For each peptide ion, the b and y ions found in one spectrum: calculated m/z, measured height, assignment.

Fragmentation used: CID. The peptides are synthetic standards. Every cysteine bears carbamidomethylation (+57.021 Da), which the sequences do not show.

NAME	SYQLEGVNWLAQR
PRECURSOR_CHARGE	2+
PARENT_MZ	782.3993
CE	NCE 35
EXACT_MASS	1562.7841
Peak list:
943.511 100 (y8)
374.215 56 (y3)
1072.553 50 (y9)
1190.584 50 (b10)
487.299 35 (y4)
673.378 35 (y5)
621.288 28 (b5)
1185.637 28 (y10)
657.352 27 (y11^2+)
1077.500 23 (b9)
492.245 18 (b4)
886.489 18 (y7)
379.161 17 (b3)
1261.621 17 (b11)
891.421 16 (b8)
1389.680 15 (b12)
303.178 13 (y2)
787.421 12 (y6)
678.309 10 (b6)
593.322 6 (y10^2+)
738.883 6 (y12^2+)
251.103 3 (b2)
472.259 2 (y8^2+)
536.780 2 (y9^2+)
777.378 2 (b7)
1313.696 2 (y11)
$$$$

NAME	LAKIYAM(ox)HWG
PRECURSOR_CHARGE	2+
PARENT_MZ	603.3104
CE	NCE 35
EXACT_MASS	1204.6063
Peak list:
780.313 100 (y6)
511.250 85 (y8^2+)
565.794 63 (b9^2+)
426.307 58 (b4)
893.397 58 (y7)
546.213 49 (y4)
944.502 41 (b8)
472.755 23 (b8^2+)
617.250 21 (y5)
399.178 18 (y3)
589.371 16 (b5)
262.119 15 (y2)
313.223 14 (b3)
660.408 11 (b6)
807.443 11 (b7)
1021.492 8 (y8)
185.128 3 (b2)
295.189 2 (b5^2+)
390.660 2 (y6^2+)
447.202 2 (y7^2+)
$$$$

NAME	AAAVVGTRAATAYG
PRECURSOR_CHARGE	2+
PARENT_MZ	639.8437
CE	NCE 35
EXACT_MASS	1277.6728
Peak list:
602.328 100 (b13^2+)
868.500 63 (b10)
1040.585 61 (b12)
520.796 41 (b12^2+)
239.103 24 (y2)
411.187 23 (y4)
969.548 20 (b11)
867.432 13 (y9)
412.255 11 (b5)
797.463 10 (b9)
485.277 9 (b11^2+)
553.262 8 (y6)
310.140 7 (y3)
726.426 7 (b8)
966.500 7 (y10)
313.187 4 (b4)
482.225 4 (y5)
810.410 4 (y8)
570.325 3 (b7)
604.325 3 (y13^2+)
434.754 2 (b10^2+)
469.277 2 (b6)
533.288 2 (y11^2+)
568.807 2 (y12^2+)
709.363 2 (y7)
483.754 1 (y10^2+)
$$$$

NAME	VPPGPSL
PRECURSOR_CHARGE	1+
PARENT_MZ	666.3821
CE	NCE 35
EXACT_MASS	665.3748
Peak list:
567.314 100 (y6)
470.261 72 (y5)
316.187 10 (y3)
535.287 10 (b6)
351.203 5 (b4)
448.255 2 (b5)
197.128 1 (b2)
294.181 1 (b3)
$$$$